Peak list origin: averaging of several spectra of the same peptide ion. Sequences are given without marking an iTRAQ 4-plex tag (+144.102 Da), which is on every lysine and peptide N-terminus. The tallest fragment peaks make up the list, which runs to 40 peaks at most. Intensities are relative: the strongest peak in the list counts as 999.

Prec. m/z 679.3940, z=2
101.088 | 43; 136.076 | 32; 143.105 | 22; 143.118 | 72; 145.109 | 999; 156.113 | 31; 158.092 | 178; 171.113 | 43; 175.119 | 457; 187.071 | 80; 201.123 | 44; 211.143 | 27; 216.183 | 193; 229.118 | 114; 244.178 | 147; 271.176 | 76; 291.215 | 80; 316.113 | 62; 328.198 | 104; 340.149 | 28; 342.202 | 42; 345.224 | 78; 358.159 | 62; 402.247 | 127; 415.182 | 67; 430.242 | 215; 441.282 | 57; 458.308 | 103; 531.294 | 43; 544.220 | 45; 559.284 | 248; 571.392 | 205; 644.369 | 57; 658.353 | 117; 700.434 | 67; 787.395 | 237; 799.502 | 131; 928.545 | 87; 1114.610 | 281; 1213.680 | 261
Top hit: VGEEVEILGLR
Assignment confidence: 0.99
PTMs: only the fixed ones
Calculated monoisotopic mass: 1356.7735 Da
Intensity explained: 89%
Bonds covered: 8 of 10
Protein match: Elongation factor Tu, mitochondrial (TUFA, Q9ZT91)
Species: Arabidopsis thaliana
Peak assignments: y1 175.119, y3 345.224, y4 458.308, y5 571.392, y6 700.434, y7 799.502, y8 928.545, y10 1114.610, b1 244.178, b3 430.242, b4 559.284, b5 658.353, b6 787.395, y1-NH3 158.092, y2-NH3 271.176, y3-NH3 328.198, y4-NH3 441.282, a1 216.183, a3 402.247, a4 531.294, int(LG-CO) 143.118, int(LG) 171.113, int(GE) 187.071, int(EV-CO) 201.123, int(EV) 229.118, int(GEE) 316.113, int(EEV-H2O) 340.149, int(VEI) 342.202, int(EEV) 358.159, int(GEEV) 415.182, tag ion 145.109

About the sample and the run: The sample was sourced from Arabidopsis thaliana. The fragments were produced by HCD.